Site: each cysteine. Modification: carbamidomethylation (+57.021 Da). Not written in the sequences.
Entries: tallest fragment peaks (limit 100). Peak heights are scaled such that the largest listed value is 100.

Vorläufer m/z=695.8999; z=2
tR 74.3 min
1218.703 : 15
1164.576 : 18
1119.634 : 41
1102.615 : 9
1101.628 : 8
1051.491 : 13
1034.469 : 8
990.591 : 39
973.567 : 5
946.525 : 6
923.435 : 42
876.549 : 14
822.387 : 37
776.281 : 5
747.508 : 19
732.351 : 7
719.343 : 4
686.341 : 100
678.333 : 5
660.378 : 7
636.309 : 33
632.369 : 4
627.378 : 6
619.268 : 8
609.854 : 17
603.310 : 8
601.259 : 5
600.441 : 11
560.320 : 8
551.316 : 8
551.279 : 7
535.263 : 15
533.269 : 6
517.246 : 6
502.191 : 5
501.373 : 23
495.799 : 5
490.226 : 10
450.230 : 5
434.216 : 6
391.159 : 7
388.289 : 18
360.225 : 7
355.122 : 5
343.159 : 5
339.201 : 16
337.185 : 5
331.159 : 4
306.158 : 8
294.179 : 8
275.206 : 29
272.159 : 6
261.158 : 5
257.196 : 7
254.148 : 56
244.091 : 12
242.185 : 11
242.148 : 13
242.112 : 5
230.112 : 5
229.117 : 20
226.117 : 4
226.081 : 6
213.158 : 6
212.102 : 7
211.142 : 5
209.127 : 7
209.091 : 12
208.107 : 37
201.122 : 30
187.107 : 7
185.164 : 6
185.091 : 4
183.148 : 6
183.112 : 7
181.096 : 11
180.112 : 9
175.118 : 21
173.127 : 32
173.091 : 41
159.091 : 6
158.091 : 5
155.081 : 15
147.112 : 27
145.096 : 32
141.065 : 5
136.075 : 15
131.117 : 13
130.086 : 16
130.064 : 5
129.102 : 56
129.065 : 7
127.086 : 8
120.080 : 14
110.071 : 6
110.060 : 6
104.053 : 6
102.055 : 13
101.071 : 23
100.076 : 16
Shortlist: {"ATVENEFVLLKK": "near certain, 99%"}
Modifications: none; Molecular formula: C64H107N15O19; Share of listed intensity explained: 42%; Backbone bonds with an ion: 11 of 11; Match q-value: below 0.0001; Protein's organism: Sparus aurata; Measured neutral mass: 1389.785 Da
Explained peaks: immonium E at 102.055, immonium F at 120.080, y1-H2O at 129.102, y1-NH3 at 130.086, a2 at 145.096, y1 at 147.112, b2-H2O at 155.081, b2 at 173.091, b3-H2O at 254.148, y2-H2O at 257.196, b3 at 272.159, y2 at 275.206, int VEN at 343.159, int FVL at 360.225, y3 at 388.289, int NEF at 391.159, int NEFV at 490.226, y8++ at 495.799, y4 at 501.373, y9-H2O++ at 551.316, y9++ at 560.320, y5 at 600.441, y10++ at 609.854, y11++ at 660.378, y6 at 747.508, y7 at 876.549, y8-NH3 at 973.567, y8 at 990.591, y9-H2O at 1101.628, y9-NH3 at 1102.615, y9 at 1119.634, y10 at 1218.703

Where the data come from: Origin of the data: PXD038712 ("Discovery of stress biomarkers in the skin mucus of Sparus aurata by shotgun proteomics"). organism=Sparus aurata. The sample: material: skin mucus; treatment: hypoxia. Cleaved with trypsin. Acquisition was done on Q Exactive.